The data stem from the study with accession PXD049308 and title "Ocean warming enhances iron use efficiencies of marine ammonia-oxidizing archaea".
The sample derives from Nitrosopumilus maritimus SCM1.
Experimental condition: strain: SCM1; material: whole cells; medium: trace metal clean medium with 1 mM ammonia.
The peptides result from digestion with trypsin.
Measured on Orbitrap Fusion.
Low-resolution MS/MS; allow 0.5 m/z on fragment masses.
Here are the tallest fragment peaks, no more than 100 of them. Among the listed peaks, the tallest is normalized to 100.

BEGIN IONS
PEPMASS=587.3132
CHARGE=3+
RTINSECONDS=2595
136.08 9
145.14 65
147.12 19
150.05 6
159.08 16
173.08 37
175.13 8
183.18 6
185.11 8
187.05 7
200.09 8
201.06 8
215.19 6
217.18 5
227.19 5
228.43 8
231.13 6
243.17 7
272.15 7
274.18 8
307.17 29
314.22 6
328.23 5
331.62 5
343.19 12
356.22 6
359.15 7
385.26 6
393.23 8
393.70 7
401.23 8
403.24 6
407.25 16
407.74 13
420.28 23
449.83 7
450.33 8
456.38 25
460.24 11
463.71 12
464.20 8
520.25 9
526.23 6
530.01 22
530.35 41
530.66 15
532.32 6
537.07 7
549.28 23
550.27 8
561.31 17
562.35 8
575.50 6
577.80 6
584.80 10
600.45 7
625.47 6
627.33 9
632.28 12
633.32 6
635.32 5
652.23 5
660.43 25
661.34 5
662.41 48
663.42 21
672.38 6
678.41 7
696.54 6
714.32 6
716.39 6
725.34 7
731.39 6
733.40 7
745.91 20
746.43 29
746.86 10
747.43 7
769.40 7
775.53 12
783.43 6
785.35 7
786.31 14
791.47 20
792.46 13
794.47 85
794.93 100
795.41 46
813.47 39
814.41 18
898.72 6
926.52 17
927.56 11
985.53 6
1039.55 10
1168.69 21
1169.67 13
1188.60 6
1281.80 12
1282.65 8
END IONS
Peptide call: TAPFRPEWILELC[+57.0215]K, 0.99
Monoisotopic mass: 1758.9127 Da | Share of listed intensity explained: 33% | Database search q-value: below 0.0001 | Protein: Methylphosphonate synthase (mpnS, A9A1T2) | Measured neutral mass: 1758.918 Da
What each peak is: [(794.47, "y12^2"), (145.14, "a2"), (662.41, "y5"), (530.35, "y12^3"), (173.08, "b2"), (307.17, "y2"), (549.28, "y4"), (420.28, "y3"), (663.42, "y5 13C"), (745.91, "y11^2"), (147.12, "y1"), (159.08, "imm(W)"), (775.53, "y6"), (550.27, "y4 13C"), (403.24, "y3-NH3"), (672.38, "y10^2"), (985.53, "b8")]